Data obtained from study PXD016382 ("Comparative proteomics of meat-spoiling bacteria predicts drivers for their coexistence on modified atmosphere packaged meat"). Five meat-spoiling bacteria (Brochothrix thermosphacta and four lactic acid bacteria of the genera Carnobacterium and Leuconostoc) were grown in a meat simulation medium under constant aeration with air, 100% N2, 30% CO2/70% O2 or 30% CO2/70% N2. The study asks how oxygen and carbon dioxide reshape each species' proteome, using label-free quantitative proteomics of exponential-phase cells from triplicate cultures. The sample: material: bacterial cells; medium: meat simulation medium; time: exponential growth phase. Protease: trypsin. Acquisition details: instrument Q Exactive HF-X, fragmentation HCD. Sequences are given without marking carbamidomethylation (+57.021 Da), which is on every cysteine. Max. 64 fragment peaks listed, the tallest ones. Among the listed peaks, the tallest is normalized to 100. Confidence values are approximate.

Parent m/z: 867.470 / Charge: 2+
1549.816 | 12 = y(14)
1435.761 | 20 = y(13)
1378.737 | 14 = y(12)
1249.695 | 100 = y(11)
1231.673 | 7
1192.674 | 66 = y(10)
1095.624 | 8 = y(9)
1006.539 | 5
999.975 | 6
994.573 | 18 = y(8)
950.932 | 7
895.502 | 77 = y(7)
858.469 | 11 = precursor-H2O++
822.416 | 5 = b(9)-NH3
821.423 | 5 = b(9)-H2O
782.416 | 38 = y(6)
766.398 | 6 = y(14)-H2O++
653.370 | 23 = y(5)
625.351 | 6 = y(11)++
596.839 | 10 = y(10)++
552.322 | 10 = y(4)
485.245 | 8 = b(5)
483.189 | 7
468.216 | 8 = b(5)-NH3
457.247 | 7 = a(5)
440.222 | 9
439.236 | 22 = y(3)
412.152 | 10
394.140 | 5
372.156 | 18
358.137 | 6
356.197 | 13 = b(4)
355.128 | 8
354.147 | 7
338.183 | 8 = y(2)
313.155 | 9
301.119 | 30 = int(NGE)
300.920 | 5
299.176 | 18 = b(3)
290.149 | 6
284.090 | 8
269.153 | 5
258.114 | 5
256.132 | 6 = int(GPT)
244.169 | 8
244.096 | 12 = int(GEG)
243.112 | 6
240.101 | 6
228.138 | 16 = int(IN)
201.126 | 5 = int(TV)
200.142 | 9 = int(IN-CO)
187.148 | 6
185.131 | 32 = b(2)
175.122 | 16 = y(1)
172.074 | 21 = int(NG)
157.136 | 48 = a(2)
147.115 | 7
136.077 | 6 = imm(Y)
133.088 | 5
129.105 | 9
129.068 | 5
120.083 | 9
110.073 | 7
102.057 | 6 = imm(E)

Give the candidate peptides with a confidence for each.
AINGEGPTVIETLTYR
Confidence in the match: high

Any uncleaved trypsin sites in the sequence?
None were missed.